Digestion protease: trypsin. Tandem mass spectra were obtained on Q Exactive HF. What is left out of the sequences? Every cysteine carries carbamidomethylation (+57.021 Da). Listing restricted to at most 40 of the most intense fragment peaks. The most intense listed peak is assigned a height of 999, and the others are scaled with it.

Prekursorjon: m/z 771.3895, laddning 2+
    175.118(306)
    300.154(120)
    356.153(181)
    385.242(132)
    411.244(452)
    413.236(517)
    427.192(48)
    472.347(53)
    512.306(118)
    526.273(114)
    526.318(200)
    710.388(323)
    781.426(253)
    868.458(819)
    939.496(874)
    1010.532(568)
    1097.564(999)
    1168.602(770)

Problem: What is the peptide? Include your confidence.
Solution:
* GASSAASAASAAIDHVR: secure, 99%

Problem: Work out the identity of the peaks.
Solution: 175.118 is y1; 411.244 is y3; 526.273 is y4; 710.388 is y6; 781.426 is y7; 868.458 is y8; 939.496 is y9; 1010.532 is y10; 1097.564 is y11; 1168.602 is y12; 356.153 is b5-H2O; 427.192 is b6-H2O; 300.154 is int. AID

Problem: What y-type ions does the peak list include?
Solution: y1, y3, y4, y6, y7, y8, y9, y10, y11 and y12.